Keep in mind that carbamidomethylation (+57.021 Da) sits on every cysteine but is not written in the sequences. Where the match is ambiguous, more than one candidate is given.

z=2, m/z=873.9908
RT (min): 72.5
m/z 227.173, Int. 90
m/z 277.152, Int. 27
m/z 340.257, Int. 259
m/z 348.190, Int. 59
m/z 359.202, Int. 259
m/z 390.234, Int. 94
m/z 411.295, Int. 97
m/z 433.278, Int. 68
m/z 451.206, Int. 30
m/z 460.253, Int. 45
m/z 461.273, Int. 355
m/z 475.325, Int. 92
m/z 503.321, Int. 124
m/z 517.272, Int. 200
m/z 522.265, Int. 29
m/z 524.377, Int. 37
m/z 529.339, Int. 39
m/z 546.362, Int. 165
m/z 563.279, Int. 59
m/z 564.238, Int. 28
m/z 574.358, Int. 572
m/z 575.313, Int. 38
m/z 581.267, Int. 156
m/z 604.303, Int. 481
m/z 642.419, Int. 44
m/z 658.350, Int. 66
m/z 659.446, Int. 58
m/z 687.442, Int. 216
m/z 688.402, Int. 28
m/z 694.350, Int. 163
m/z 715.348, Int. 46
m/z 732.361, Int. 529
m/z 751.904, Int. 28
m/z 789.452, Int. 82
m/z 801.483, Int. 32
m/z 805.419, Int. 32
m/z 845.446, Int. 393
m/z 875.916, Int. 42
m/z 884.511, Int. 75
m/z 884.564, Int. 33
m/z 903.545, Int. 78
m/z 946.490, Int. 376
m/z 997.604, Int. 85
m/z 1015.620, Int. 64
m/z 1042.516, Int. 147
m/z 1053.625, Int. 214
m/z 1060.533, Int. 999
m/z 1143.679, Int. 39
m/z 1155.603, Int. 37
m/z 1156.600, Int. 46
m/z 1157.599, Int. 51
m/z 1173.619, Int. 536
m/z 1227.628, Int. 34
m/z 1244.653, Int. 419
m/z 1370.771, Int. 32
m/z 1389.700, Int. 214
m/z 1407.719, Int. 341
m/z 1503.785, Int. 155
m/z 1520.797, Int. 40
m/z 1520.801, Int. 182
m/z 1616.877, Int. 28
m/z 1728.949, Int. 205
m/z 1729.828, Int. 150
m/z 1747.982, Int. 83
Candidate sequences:
* LLIYALNTLQSGTPSR (likely)
Fragment ions: 359.202: y3+ +PSR, 460.253: y4+ +T, 517.272: y5+ +G, 604.303: y6+ +S, 732.361: y7+ +Q, 845.446: y8+ +L, 946.490: y9+ +T, 1060.533: y10+ +N, 1173.619: y11+ +L, 1244.653: y12+ +A, 1407.719: y13+ +Y, 1520.801: y14+ +I, 227.173: b2+ +LL, 340.257: b3+ +I, 503.321: b4+ +Y, 574.358: b5+ +A, 687.442: b6+ +L, 801.483: b7+ +N, 1015.620: b9+ +TL, 1143.679: b10+ +Q, 1042.516: y10-H2O+, 1155.603: y11-H2O+, 1156.600: y11-NH3+, 1227.628: y12-NH3+, 1389.700: y13-H2O+, 1503.785: y14-NH3+, 751.904: y14-H2O++, 997.604: b9-H2O+, 1370.771: b13-H2O+, 475.325: a4+, 546.362: a5+, 659.446: a6+, 277.152: internal IY, 348.190: internal IYA, 390.234: internal LIY, 461.273: internal LIYA, 1157.599: y11-NH3+ isotope

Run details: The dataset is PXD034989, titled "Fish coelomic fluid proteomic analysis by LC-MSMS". Enzymatic digestion was performed using trypsin. Instrument used: timsTOF Pro.